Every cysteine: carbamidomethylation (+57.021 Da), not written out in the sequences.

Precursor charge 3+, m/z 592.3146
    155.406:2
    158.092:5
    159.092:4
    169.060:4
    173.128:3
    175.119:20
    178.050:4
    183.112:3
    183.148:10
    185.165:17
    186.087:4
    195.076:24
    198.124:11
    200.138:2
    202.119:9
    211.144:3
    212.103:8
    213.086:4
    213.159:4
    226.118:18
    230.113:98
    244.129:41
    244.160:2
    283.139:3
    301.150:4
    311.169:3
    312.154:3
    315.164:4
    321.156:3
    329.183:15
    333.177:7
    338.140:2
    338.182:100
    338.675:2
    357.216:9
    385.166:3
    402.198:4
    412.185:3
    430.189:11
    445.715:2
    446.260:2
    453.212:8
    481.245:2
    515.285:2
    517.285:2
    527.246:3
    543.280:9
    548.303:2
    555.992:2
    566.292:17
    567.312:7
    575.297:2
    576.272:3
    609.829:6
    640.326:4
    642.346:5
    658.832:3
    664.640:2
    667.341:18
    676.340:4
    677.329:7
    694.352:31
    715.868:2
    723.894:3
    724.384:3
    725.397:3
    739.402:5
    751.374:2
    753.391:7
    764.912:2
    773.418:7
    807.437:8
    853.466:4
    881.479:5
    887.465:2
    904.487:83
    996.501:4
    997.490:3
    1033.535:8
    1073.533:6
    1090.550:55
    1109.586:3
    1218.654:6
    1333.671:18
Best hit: TQVIN(+0.98)KGEPIQLDYR
Match confidence: 0.99
PTMs: deamidation on N5; Precursor mass error: -2.3 ppm; Share of listed intensity explained: 77%; Bonds covered: 13 of 14; Protein: ABC-type transporter, auxilary periplasmic component involved in toluene tolerance (ttg2D, Q1LI99); Residues: 138-152; Order taken from the database: T1-Q2
Peaks accounted for: y_1 175.119; y_2 338.182; y_3 453.212; y_4 566.292; y_5 694.352; y_6 807.437; y_7 904.487; y_8 1033.535; y_9 1090.550; y_10 1218.654; y_10(2+) 609.829; y_11 1333.671; y_11(2+) 667.341; y_12(2+) 723.894; y_13(2+) 773.418; b_2 230.113; b_3 329.183; y_1-NH3 158.092; y_2-NH3 321.156; y_5-H2O 676.340; y_5-NH3 677.329; y_5-H2O(2+) 338.675; y_7-NH3 887.465; y_9-NH3 1073.533; y_11-NH3(2+) 658.832; y_13-NH3(2+) 764.912; b_2-H2O 212.103; b_2-NH3 213.086; b_3-H2O 311.169; b_3-NH3 312.154; a_2 202.119; int(PI-CO) 183.148; int(VI-CO) 185.165; int(PI) 211.144; int(VI) 213.159; int(N(+0.98)K) 244.129; int(N(+0.98)KG) 301.150; int(KGE) 315.164; int(IN(+0.98)K) 357.216; int(PIQLD) 567.312

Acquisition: The sample material stems from Cupriavidus metallidurans CH34. The sample: medium: Tris-buffered mineral salt medium with sodium gluconate. Protease for the digest: trypsin. Peptides were fragmented with HCD and the spectra were recorded on Orbitrap Exploris 480.